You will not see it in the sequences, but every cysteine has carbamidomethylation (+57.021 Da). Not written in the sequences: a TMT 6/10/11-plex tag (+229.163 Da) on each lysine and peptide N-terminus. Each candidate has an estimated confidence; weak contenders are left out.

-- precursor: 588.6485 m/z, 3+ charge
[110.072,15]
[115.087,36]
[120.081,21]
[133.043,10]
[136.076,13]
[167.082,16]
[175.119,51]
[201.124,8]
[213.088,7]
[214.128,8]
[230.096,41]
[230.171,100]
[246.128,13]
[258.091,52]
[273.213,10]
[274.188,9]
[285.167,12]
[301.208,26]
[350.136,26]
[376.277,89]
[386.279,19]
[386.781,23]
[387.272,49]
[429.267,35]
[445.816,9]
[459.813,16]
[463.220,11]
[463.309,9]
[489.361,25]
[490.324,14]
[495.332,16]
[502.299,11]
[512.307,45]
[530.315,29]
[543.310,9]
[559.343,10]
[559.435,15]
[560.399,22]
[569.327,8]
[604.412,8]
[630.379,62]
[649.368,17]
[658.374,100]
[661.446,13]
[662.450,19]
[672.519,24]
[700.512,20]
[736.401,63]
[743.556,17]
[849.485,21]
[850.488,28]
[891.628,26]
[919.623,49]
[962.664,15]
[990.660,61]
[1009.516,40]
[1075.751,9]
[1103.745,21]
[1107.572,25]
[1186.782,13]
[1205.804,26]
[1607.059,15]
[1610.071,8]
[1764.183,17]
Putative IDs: {"AQTGAPCLSFDIVR": "firm"}
Formula: C74[13C]4H127N20[15N]O23S
Theoretical neutral mass: 1762.9239 Da
Backbone bonds with an ion: 12 of 13
Residues the ladder does not order: G4-A5
Ions assigned: imm(F) (120.08); imm(C(cam)) (133.04); y1 (175.12); tag ion (230.17); a1 (273.21); y2 (274.19); b1 (301.21); int. SFD (350.14); y3 (387.27); b2 (429.27); int. LSFD (463.22); y4 (502.30); b3-H2O (512.31); b3 (530.32); b4-H2O (569.33); a5 (630.38); y5 (649.37); b5 (658.37); y6 (736.40); y7 (849.49); y8 (1009.52)

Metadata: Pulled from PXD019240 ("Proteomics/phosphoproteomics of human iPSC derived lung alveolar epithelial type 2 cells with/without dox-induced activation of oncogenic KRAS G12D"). Source species: Homo sapiens. The sample: strain: iPSC line with NKX2-1 GFP and SFTPC tdTomato reporters; material: iPSC-derived alveolar epithelial type 2 cells; genotype: doxycycline-inducible KRAS G12D in AAVS1; extract: whole proteome; tmt mix: doxycycline vs vehicle. Digestion enzyme: trypsin. Recorded on Q Exactive HF-X. Fragments with a clear isotope pattern were recalculated as singly charged ions.